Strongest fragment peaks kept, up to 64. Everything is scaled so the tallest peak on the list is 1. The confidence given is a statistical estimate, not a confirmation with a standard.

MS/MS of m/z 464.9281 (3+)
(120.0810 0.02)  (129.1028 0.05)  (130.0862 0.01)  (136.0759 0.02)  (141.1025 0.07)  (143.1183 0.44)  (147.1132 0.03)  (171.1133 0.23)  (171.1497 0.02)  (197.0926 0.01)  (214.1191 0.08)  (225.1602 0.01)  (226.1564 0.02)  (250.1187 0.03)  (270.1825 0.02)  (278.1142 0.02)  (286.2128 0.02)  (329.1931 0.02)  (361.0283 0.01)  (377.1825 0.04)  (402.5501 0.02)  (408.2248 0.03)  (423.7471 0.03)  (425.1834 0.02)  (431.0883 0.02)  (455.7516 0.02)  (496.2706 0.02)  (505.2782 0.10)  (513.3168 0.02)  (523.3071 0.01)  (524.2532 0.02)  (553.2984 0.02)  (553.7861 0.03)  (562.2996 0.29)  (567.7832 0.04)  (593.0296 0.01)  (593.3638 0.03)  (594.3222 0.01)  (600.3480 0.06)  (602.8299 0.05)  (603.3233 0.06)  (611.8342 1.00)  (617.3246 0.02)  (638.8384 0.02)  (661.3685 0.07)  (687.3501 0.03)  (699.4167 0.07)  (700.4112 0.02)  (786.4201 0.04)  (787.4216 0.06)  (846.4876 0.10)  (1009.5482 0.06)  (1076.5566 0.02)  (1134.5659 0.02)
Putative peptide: AVVNYFVSHTKK [almost certain, 99%]
Molecular formula: C65H101N17O17
Calculated mass: 1391.7561 Da
Residues the ladder does not order: H9-K11
Identified fragments: 611.8342: y10++ | 143.1183: a2 | 562.2996: y9++ | 171.1133: b2 | 846.4876: y7 | 505.2782: y8++ | 214.1191: VN internal | 699.4167: y6 | 661.3685: y11++ | 603.3233: y10-NH3++ | 600.3480: y5 | 1009.5482: y8 | 602.8299: y10-H2O++ | 129.1028: y1-H2O | 377.1825: VNY internal | 250.1187: NY-CO internal | 147.1132: y1 | 553.7861: y9-NH3++ | 408.2248: y10+++ | 423.7471: y7++ | 278.1142: NY internal | 270.1825: b3 | 496.2706: y8-H2O++ | 553.2984: y9-H2O++ | 524.2532: VNYF internal | 136.0759: Y immonium | 120.0810: F immonium | 425.1834: NYF internal | 513.3168: y4 | 130.0862: y1-NH3

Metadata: Source species: Homo sapiens. The peptide ions were fragmented by HCD.